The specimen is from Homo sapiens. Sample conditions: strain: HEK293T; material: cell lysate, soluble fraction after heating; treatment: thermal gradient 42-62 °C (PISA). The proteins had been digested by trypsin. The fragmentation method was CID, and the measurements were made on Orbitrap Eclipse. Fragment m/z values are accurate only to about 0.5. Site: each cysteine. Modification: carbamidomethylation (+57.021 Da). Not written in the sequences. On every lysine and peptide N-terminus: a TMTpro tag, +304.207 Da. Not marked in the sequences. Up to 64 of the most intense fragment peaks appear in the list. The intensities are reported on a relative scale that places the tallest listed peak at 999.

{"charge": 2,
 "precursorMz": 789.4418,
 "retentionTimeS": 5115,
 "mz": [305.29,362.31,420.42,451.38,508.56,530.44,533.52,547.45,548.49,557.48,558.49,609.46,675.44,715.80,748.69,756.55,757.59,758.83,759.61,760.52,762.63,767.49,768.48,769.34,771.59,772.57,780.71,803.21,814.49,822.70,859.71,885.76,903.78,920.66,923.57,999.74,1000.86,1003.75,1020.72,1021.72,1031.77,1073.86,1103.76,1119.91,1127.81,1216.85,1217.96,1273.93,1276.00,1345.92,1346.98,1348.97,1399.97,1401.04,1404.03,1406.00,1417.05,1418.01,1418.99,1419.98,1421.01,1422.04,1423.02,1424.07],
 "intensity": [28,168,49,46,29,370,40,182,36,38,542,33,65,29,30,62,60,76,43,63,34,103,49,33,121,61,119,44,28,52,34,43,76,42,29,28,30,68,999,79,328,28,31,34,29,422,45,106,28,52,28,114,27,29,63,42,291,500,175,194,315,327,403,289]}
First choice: GPVPTFQPFQR
Estimated probability: 0.99
Molecular formula: C68[13C]7H113N17[15N]2O18
Mass error: +0.3 ppm
Backbone bonds with an ion: 9 of 10
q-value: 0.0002
Protein match: Negative elongation factor E (NELFE, P18615)
Location: 102-112
Taxon: Homo sapiens
Precursor neutral mass: 1576.869 Da
Order taken from the database: P8-F9
Fragment annotation: 362.31 (b1), 530.44 (a3), 547.45 (y4), 548.49 (y4 M+1), 558.49 (b3), 675.44 (y5), 756.55 (b5), 780.71 (precursor-H2O²⁺), 822.70 (y6), 885.76 (b6-H2O), 903.78 (b6), 923.57 (y7), 1020.72 (y8), 1021.72 (y8 M+1), 1031.77 (b7), 1119.91 (y9), 1216.85 (y10), 1217.96 (y10 M+1), 1276.00 (b9), 1404.03 (b10)